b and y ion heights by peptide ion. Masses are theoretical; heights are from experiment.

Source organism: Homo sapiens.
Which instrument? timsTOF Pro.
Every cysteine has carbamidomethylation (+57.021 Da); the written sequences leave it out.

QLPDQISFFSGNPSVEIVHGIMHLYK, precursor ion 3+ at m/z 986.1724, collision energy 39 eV
423.26 70 y3
454.23 85 b4
560.32 19 y4
582.29 46 b5
605.84 23 y10²⁺
670.36 35 y11²⁺
691.36 10 y5
695.37 62 b6
782.40 19 b7
804.44 40 y6
811.94 66 y14²⁺
861.47 10 y7
897.47 81 y16²⁺
929.47 10 b8
940.99 48 y17²⁺
998.52 46 y8
1014.52 100 y18²⁺
1131.57 44 y20²⁺
1133.58 25 b21²⁺
1163.57 70 b10
1188.11 51 y21²⁺
1210.68 30 y10
1252.14 43 y22²⁺
1309.66 58 y23²⁺
1324.17 57 b24²⁺
1334.64 25 b12
1358.18 43 y24²⁺

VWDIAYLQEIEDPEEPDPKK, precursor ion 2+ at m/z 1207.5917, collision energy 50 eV
372.26 100 y3
401.18 67 b3
514.27 56 b4
584.34 53 y5
585.30 65 b5
713.38 41 y6
748.37 39 b6
842.43 42 y7
861.45 20 b7
939.48 43 y8
989.51 11 b8
1054.51 36 y9
1118.55 60 b9
1183.55 44 y10
1231.64 20 b10
1296.63 44 y11
1425.67 9 y12
1553.73 21 y13

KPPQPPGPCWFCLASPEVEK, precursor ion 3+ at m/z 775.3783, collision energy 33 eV
375.22 25 y3
451.27 82 b4
504.27 60 y4
573.28 52 b10²⁺
590.29 100 y10²⁺
601.32 44 y5
688.35 54 y6
702.39 49 b7
726.83 24 b12²⁺
759.39 99 y7
818.89 37 b14²⁺
872.47 58 y8
937.43 33 y16²⁺
959.48 47 b9
1001.46 47 y17²⁺
1032.50 51 y9
1089.51 75 b19²⁺
1145.56 64 b10
1179.57 12 y10

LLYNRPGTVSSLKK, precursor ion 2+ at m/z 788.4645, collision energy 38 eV
227.18 37 b2
275.21 36 y2
388.29 17 y3
390.24 23 b3
475.32 68 y4
562.36 26 y5
660.38 100 b5
661.42 40 y6
757.44 28 b6
762.47 16 y7
814.46 22 b7
819.49 26 y8
915.50 44 b8
916.55 35 y9
1014.57 43 b9
1101.61 8 b10
1186.69 28 y11
1188.64 52 b11
1301.72 68 b12
1349.75 20 y12
1429.82 17 b13

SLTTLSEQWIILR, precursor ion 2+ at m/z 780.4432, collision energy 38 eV
201.12 61 b2
288.20 37 y2
302.17 9 b3
401.29 100 y3
403.22 39 b4
514.37 11 y4
516.30 35 b5
603.33 11 b6
700.45 100 y5
732.38 10 b7
828.51 42 y6
860.44 23 b8
957.55 37 y7
1044.58 96 y8
1046.52 4 b9
1157.67 47 y9
1159.60 5 b10
1258.72 64 y10
1359.76 6 y11